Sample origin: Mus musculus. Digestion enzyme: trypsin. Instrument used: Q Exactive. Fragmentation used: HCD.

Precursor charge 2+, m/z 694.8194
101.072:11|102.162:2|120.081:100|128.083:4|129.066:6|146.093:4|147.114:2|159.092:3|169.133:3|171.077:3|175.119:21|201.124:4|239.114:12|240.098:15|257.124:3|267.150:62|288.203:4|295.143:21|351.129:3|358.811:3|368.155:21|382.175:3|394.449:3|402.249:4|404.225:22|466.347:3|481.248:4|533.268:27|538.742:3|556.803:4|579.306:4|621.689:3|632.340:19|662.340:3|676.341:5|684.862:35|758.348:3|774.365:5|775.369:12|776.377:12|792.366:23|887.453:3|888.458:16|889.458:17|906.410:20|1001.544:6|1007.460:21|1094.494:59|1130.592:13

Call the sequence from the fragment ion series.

The precursor has m/z 694.8194 and charge 2+, which gives a neutral mass of 1387.624 Da.

y ions, from the C-terminus, starting at water plus a proton (19.018):
y1 175.119: +156.101 = R
y? 404.225: +229.106 = a gap that could be Q + T
y? 533.268: +129.043 = E
y? 632.340: +99.072 = V
y? 792.366: +160.026 = C(+57.02)
y? 906.410: +114.044 = N
y? 1007.460: +101.050 = T
y? 1094.494: +87.034 = S
Interval from the last y ion to the full peptide (MH+): 294.14 = possibly F + F

b ladder from the N-terminus, baseline proton = 1.007:
b2 295.143: +294.136 = possibly F + F
b3 382.175: +87.032 = S

What the steps support is [294.136]STNC(+57.02)VE[229.106]R; they leave the rest open.

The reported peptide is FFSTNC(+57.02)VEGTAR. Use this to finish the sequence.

Gap 294.136 -> FF (294.137)
Gap 229.106 -> GTA (229.106)
The whole peptide comes to 1387.619 Da, against 1387.624 measured.

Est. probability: 99%
Matched peaks: imm F (120.081); a2 (267.150); y10 (1094.494); y5 (533.268); y7 (792.366); y4 (404.225); y1 (175.119); b2 (295.143); y9 (1007.460); y8 (906.410); y6 (632.340); y10-H2O²⁺ (538.742); b3 (382.175)